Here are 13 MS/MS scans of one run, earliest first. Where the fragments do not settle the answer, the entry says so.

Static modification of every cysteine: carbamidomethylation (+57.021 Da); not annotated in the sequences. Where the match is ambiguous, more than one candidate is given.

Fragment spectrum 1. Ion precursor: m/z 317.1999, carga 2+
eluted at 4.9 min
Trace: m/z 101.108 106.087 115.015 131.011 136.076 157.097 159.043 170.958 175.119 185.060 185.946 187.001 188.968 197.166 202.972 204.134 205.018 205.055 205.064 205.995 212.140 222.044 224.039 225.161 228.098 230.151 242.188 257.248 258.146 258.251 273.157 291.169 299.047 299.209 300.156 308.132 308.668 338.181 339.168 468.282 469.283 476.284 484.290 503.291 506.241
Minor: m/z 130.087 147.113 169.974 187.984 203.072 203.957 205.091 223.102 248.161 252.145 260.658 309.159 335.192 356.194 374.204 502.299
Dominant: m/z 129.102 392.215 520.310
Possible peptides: no reliable match

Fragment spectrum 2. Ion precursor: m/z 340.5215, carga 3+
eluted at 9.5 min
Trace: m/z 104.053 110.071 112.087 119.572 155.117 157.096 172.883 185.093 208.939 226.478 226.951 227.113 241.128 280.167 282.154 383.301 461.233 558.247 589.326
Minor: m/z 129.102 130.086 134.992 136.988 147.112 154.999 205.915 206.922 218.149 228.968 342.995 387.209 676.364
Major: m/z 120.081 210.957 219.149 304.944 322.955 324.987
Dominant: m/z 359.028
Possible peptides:
  FVPSKNEAK (0.95)
Marked peaks:
- 120.081: F immonium
- 129.102: y1-H2O
- 130.086: y1-NH3
- 147.112: y1
- 218.149: y2
- 219.149: a2
- 280.167: b5²⁺
- 387.209: y7²⁺
- 461.233: y4
- 589.326: y5
- 676.364: y6

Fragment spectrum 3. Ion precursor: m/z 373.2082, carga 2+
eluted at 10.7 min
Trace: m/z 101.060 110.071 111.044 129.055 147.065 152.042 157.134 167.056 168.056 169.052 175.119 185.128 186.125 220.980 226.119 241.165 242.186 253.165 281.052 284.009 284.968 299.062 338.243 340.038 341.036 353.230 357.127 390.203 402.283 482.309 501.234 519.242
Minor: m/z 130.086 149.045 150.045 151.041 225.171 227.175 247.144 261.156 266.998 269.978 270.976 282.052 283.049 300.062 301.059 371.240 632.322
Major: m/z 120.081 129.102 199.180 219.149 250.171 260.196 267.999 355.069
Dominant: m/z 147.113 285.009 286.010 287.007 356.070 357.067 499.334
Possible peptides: unknown

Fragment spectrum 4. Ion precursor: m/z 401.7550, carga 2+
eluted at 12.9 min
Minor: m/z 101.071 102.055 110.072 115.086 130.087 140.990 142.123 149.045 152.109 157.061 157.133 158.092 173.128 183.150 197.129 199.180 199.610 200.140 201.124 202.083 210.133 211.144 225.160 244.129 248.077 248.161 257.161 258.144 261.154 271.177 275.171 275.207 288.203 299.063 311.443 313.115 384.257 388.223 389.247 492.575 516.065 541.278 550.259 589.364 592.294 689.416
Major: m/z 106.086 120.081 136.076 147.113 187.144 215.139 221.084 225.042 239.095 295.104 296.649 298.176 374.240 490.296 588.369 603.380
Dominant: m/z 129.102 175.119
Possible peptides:
  LTTIVQK (0.85)
Marked peaks:
- 101.071: Q immonium
- 129.102: y1-H2O
- 130.087: y1-NH3
- 147.113: y1
- 187.144: a2
- 197.129: b2-H2O
- 215.139: b2
- 257.161: y2-H2O
- 258.144: y2-NH3
- 275.171: y2
- 298.176: b3-H2O
- 374.240: y3
- 588.369: y5
- 689.416: y6

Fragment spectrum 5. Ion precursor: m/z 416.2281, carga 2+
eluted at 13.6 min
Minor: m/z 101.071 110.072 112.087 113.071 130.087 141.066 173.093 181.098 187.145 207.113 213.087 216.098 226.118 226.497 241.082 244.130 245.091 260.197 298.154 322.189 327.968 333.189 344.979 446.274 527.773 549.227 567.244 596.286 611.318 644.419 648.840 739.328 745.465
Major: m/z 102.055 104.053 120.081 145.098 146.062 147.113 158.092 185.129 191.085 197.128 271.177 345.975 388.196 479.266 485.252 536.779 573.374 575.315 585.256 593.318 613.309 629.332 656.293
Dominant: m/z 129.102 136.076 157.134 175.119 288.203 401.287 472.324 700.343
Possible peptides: unassigned

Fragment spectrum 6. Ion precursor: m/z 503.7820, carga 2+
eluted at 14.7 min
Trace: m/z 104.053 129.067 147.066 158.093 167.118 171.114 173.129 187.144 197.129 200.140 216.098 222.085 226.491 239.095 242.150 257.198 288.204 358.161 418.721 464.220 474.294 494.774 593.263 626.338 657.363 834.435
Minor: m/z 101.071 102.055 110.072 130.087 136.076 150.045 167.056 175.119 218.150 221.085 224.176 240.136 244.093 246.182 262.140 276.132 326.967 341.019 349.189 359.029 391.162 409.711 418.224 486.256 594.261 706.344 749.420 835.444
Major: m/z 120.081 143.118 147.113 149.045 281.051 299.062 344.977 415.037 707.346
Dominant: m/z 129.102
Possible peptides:
  EKFQLDVK (0.55)
Marked peaks:
- 101.071: Q immonium
- 102.055: a1
- 120.081: F immonium
- 129.102: y1-H2O
- 130.087: y1-NH3
- 147.113: y1
- 240.136: b2-H2O
- 246.182: y2
- 474.294: y4
- 494.774: prec-H2O²⁺
- 749.420: y6

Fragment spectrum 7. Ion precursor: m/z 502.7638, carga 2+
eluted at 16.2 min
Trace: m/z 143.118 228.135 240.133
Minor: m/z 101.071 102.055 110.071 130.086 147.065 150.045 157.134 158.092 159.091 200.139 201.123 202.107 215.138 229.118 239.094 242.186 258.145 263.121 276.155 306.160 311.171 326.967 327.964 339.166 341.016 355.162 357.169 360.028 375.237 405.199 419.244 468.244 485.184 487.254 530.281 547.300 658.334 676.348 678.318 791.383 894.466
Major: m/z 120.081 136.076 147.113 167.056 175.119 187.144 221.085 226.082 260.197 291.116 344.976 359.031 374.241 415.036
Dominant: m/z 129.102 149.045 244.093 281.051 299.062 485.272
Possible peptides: not identified

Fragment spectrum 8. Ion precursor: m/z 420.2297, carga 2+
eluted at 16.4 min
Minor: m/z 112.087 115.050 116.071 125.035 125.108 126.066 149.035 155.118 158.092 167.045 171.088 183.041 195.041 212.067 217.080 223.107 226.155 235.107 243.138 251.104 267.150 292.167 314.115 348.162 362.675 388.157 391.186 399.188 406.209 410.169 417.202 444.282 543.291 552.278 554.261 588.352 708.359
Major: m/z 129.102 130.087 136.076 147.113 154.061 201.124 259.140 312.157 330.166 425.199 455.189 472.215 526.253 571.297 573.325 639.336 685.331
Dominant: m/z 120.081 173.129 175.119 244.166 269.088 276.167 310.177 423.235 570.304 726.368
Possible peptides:
  LSLTDYK (0.98)
Marked peaks:
- 129.102: y1-H2O
- 130.087: y1-NH3
- 136.076: Y immonium
- 147.113: y1
- 173.129: a2
- 201.124: b2
- 292.167: y2-H2O
- 310.177: y2
- 312.157: int. LTD-H2O
- 330.166: int. LTD
- 425.199: y3
- 526.253: y4
- 639.336: y5
- 708.359: y6-H2O
- 726.368: y6

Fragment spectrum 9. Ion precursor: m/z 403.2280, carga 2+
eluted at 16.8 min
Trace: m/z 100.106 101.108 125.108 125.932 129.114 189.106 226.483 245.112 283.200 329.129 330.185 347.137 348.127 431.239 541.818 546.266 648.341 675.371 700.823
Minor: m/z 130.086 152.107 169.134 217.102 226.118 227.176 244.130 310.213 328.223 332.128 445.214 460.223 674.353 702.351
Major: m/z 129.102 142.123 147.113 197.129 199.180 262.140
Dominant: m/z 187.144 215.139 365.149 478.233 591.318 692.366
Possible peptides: unassigned

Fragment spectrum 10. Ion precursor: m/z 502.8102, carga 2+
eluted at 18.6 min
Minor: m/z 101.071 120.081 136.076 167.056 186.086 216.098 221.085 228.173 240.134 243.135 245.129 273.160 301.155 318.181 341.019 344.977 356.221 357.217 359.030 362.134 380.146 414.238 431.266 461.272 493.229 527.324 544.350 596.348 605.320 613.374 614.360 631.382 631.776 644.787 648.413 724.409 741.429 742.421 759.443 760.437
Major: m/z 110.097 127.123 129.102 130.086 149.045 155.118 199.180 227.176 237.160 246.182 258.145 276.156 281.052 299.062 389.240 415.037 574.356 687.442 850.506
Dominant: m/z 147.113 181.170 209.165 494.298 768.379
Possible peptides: no confident match

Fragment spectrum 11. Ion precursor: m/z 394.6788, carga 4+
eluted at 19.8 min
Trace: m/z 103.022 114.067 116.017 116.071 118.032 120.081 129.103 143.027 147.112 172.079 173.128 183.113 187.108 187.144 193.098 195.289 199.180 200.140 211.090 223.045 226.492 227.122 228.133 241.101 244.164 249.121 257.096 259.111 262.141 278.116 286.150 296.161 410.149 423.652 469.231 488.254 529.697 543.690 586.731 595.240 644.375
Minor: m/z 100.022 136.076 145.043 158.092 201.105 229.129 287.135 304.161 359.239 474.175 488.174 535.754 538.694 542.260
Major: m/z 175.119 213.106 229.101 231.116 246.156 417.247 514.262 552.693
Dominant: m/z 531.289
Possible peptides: no confident match

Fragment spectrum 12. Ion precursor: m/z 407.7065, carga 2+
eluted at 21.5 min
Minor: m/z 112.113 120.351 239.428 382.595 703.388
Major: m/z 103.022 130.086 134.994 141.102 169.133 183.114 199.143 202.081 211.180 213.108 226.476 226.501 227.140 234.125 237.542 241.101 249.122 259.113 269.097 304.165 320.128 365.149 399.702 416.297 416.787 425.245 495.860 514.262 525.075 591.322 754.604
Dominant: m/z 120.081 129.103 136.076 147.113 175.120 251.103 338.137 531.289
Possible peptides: no reliable match

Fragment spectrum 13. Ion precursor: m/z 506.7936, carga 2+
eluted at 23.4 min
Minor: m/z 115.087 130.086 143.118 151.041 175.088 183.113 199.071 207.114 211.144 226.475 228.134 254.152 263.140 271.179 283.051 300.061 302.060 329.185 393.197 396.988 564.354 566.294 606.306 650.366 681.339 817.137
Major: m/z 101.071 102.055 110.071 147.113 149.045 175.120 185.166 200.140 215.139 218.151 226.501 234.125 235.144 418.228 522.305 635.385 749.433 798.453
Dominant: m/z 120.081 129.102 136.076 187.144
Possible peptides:
  TLYALLYR (0.70)
Marked peaks:
- 136.076: Y immonium
- 175.120: y1
- 187.144: a2
- 215.139: b2
- 564.354: y4
- 635.385: y5
- 798.453: y6

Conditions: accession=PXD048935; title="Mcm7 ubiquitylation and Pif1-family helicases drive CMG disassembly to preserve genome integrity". In terms of species, the sample is from Saccharomyces cerevisiae. Sample conditions: strain: W303 background; material: cell extract immunoprecipitate; time: mid S-phase; extract: IgG immunoprecipitation, gel lane cut into 40 slices. Proteolytic enzyme: trypsin. Instrument used: Orbitrap Exploris 480.